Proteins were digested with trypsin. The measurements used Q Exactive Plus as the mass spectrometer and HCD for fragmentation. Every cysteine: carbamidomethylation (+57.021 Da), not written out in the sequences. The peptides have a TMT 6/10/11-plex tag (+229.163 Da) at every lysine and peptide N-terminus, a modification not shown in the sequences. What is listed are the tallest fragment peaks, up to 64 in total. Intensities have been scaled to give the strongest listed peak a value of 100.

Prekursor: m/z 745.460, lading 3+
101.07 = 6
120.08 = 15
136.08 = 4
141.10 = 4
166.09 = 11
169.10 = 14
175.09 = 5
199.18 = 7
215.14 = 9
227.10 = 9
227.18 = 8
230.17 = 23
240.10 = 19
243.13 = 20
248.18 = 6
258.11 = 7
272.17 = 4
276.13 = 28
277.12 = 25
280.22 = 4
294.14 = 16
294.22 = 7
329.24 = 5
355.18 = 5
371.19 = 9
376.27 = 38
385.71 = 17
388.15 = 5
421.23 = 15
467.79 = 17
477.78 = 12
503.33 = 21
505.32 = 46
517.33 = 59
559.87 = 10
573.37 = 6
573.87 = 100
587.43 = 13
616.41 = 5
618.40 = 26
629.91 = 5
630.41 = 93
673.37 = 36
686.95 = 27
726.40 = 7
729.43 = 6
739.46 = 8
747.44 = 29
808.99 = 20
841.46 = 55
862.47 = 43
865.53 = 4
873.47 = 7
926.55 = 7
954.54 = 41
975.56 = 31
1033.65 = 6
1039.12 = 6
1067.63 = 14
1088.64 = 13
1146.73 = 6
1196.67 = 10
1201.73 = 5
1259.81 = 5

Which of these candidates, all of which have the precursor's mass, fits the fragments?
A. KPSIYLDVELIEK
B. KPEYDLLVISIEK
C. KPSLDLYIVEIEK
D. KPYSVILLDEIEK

D, namely KPYSVILLDEIEK.

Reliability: 99%
Assigned peaks: 136.08 imm(Y) | 199.18 int. IL-28 | 215.14 int. EI-28 | 227.18 int. IL | 230.17 whole tag | 243.13 int. EI | 294.22 b(1)^2 | 376.27 y(1) | 467.79 b(4)^2 | 505.32 y(2) | 517.33 b(5)^2 | 573.87 b(6)^2 | 587.43 b(1) | 618.40 y(3) | 630.41 b(7)^2 | 686.95 b(8)^2 | 729.43 y(4)-18 | 739.46 precursor-18^3 | 747.44 y(4) | 808.99 b(10)^2 | 862.47 y(5) | 865.53 b(11)^2 | 975.56 y(6) | 1033.65 b(5) | 1088.64 y(7) | 1146.73 b(6) | 1201.73 y(8) | 1259.81 b(7)